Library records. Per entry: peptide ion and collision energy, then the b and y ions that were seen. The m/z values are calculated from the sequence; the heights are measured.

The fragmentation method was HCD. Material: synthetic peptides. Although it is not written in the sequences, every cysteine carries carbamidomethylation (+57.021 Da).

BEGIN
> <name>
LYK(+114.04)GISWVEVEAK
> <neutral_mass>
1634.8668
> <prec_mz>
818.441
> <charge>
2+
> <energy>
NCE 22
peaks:
(147.11,40) <y1>; (218.15,90) <y2>; (277.15,80) <b2>; (347.19,100) <y3>; (446.26,70) <y4>; (519.29,500) <b3>; (575.30,100) <y5>; (576.31,90) <b4>; (674.37,60) <y6>; (680.37,999) <y11 2+>;
(689.40,270) <b5>; (761.90,360) <y12 2+>; (776.43,70) <b6>; (860.45,110) <y7>; (947.48,460) <y8>; (962.51,50) <b7>; (1060.57,70) <y9>; (1061.58,110) <b8>; (1117.59,779) <y10>; (1190.62,60) <b9>;
(1289.69,110) <b10>; (1359.73,120) <y11>; (1418.73,60) <b11>
END

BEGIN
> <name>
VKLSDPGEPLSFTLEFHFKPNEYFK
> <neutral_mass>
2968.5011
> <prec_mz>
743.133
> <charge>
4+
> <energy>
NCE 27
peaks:
(147.11,80) <y1>; (228.17,120) <b2>; (272.16,40) <b5 2+>; (294.18,80) <y2>; (320.69,20) <b6 2+>; (341.25,30) <b3>; (349.20,40) <b7 2+>; (413.72,150) <b8 2+>; (428.29,40) <b4>; (457.24,40) <y3>;
(462.25,200) <b9 2+>; (463.24,30) <y7 2+>; (518.79,110) <b10 2+>; (536.78,30) <y8 2+>; (543.31,320) <b5>; (562.30,70) <b11 2+>; (567.29,30) <y13 3+>; (605.31,50) <y9 2+>; (616.31,20) <y14 3+>; (635.84,20) <b12 2+>;
(645.32,20) <y15 3+>; (678.84,100) <y10 2+>; (683.02,20) <y16 3+>; (686.36,60) <b13 2+>; (697.39,160) <b7>; (715.37,809) <y17 3+>; (725.05,40) <b19 3+>; (742.90,549) <b14 2+>; (758.38,20) <y18 3+>; (777.39,140) <y19 3+>;
(797.38,110) <y6>; (799.90,170) <y12 2+>; (809.74,130) <y20 3+>; (826.43,929) <b8>; (850.43,370) <y13 2+>; (923.48,20) <b9>; (923.96,380) <y14 2+>; (925.48,110) <y7>; (957.48,20) <y24 3+>; (967.48,999) <y15 2+>;
(1024.02,200) <y16 2+>; (1036.57,100) <b10>; (1072.55,609) <y8>; (1123.60,50) <b11>; (1209.61,50) <y9>
END

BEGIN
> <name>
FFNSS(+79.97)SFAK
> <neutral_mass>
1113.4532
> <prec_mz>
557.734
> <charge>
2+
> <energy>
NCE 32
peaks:
(147.11,929) <y1>; (218.15,390) <y2>; (295.14,779) <b2>; (365.22,160) <y3>; (409.19,120) <b3>; (452.25,799) <y4>; (484.20,110) <y8 2+>; (619.25,180) <y5>; (820.32,999) <y7>; (967.39,529) <y8>
END